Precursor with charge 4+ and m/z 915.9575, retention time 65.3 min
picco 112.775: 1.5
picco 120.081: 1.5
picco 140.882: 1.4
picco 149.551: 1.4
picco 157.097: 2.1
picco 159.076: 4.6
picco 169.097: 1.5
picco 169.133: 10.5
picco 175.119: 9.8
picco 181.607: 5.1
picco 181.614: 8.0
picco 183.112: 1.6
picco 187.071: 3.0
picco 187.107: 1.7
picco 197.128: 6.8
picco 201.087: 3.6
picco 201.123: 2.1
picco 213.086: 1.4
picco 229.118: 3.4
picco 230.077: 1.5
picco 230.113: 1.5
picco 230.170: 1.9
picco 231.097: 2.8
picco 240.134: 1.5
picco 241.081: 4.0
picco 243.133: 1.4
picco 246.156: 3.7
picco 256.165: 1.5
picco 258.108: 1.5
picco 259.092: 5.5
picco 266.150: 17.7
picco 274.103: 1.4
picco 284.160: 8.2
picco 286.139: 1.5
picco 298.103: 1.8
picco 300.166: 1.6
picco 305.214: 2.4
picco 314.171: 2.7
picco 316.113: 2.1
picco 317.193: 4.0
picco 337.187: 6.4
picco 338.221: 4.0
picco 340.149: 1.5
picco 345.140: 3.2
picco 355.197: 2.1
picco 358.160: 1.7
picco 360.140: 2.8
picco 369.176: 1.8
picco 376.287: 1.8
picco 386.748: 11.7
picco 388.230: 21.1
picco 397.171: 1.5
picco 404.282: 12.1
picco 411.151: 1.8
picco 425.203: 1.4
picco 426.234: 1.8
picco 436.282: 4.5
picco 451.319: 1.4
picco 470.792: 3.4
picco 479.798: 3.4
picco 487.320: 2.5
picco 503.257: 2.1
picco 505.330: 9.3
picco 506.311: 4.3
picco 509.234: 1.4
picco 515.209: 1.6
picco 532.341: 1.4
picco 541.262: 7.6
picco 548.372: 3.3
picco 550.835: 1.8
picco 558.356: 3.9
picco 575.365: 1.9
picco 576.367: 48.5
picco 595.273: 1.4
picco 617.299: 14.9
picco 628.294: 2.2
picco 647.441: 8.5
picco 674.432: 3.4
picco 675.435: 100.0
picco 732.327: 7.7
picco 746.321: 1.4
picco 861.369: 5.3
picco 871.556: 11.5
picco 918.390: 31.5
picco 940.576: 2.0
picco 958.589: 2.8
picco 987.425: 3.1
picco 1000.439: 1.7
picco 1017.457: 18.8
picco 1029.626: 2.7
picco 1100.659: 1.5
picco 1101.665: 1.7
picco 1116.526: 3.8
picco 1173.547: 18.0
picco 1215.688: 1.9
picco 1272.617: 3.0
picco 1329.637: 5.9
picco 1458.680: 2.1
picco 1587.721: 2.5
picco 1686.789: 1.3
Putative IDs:
- [TMTpro]-VTAVPVSAADSTEELAEVEEGVGVVGEDNDAAAR 0.99
Precursor error: +0.9 ppm | Share of listed intensity explained: 85% | Backbone bonds with an ion: 26 of 33 | Stretches of unproven order: P5-V6, S11-E17
Peak assignments: 157.10 is internal GV; 159.08 is internal SA; 169.10 is internal VS-H2O; 169.13 is internal VP-CO; 175.12 is y1; 187.07 is internal AD; 187.11 is internal VS; 197.13 is internal VP; 201.09 is internal AE; 201.12 is internal EV-CO; 213.09 is internal TE-H2O; 229.12 is internal EV; 230.08 is internal DN; 230.11 is internal SAA; 231.10 is internal TE; 241.08 is internal EE-H2O; 243.13 is internal EL; 246.16 is y2; 256.17 is internal VGV; 258.11 is internal AAD; 259.09 is internal EE; 266.15 is internal PVS-H2O; 274.10 is internal ADS; 284.16 is internal PVS; 286.14 is internal EGV; 298.10 is internal EEG-H2O; 300.17 is y3-NH3; 305.21 is tag ion; 314.17 is internal ELA; 316.11 is internal EEG; 317.19 is y3; 340.15 is internal EVE-H2O; 345.14 is internal SAAD; 355.20 is internal PVSA; 358.16 is internal EVE; 360.14 is internal TEE; 376.29 is a1; 388.23 is y4; 404.28 is b1; 426.23 is internal PVSAA; 487.32 is b2-H2O; 503.26 is y5; 505.33 is b2; 509.23 is y10++; 541.26 is internal PVSAAD; 548.37 is a3; 558.36 is b3-H2O; 576.37 is b3; 617.30 is y6; 628.29 is y13-NH3++; 647.44 is a4; 675.44 is b4; 732.33 is y7; 861.37 is y8; 871.56 is b6; 918.39 is y9; 940.58 is b7-H2O; 958.59 is b7; 1000.44 is y10-NH3; 1017.46 is y10; 1029.63 is b8; 1100.66 is b9; 1101.67 is b9 isotope; 1116.53 is y11; 1173.55 is y12; 1215.69 is b10; 1272.62 is y13; 1329.64 is y14; 1458.68 is y15; 1587.72 is y16; 1686.79 is y17

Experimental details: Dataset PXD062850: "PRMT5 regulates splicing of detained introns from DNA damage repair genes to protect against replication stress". This sample is of Homo sapiens origin. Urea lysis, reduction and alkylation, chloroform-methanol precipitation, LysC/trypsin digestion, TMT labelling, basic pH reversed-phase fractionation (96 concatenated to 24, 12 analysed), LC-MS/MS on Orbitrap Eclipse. Peptides were generated by digestion with trypsin. Recorded with HCD fragmentation (instrument: Orbitrap Eclipse).